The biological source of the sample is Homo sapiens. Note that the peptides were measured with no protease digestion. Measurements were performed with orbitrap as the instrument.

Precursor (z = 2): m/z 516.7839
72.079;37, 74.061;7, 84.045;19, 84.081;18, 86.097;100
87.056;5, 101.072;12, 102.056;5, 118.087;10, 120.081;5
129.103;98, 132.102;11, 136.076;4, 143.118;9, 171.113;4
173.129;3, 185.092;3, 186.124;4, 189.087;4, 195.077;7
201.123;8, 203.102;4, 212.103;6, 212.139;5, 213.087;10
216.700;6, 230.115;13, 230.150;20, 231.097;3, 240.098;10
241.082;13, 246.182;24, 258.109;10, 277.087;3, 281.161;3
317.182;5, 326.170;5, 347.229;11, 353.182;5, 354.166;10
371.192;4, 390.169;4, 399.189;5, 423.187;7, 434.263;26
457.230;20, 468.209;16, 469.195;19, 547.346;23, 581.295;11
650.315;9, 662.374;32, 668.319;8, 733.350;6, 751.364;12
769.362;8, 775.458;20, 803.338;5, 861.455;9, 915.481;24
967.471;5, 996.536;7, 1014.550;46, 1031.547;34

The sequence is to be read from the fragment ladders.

In neutral form, the 2+ precursor at m/z 516.7839 has a mass of 1031.553 Da.

y ladder as read from the C-terminus, with water plus a proton (19.018) as the base:
y1 118.087: +99.069 = V
y2 246.182: +128.095 = K
y3 347.229: +101.047 = T
y4 434.263: +87.034 = S
y5 547.346: +113.083 = L/I
y6 662.374: +115.028 = D
y7 775.458: +113.084 = L/I
From the final y ion to the whole peptide (MH+): 257.10 = possibly A + W, or E + Q (order not shown)

Start at 1.007 (a proton) and follow the b series from the N-terminus:
b2 258.109: +257.102 = possibly A + W, or E + Q (order not shown)
b3 371.192: +113.083 = L/I
b(n) 915.481: +544.289 = a gap, not read here
The gap from the last b ion to the whole peptide (MH+, less water) is 99.07, which corresponds to V

Combined: <257.102>LDLSTKV. These steps give only the mass of each gap. L is written for L/I.

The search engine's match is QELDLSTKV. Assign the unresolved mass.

257.102: QE, 257.101 by calculation
Whole peptide: calculated 1031.550 Da, measured 1031.553.

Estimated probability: 99%
Interpreted peaks: 72.079 = imm. V | 74.061 = imm. T | 84.045 = imm. E-H2O | 84.081 = imm. K-NH3 | 86.097 = imm. L/I | 101.072 = a1 | 102.056 = imm. E | 118.087 = y1 | 173.129 = int LS-CO | 189.087 = int ST | 201.123 = int LS | 212.139 = int TK-H2O | 230.115 = a2 | 230.150 = int TK | 240.098 = b2-H2O | 241.082 = b2-NH3 | 246.182 = y2 | 258.109 = b2 | 317.182 = int STK | 347.229 = y3 | 353.182 = b3-H2O | 354.166 = b3-NH3 | 371.192 = b3 | 434.263 = y4 | 468.209 = b4-H2O | 469.195 = b4-NH3 | 547.346 = y5 | 581.295 = b5-H2O | 662.374 = y6 | 775.458 = y7 | 915.481 = b8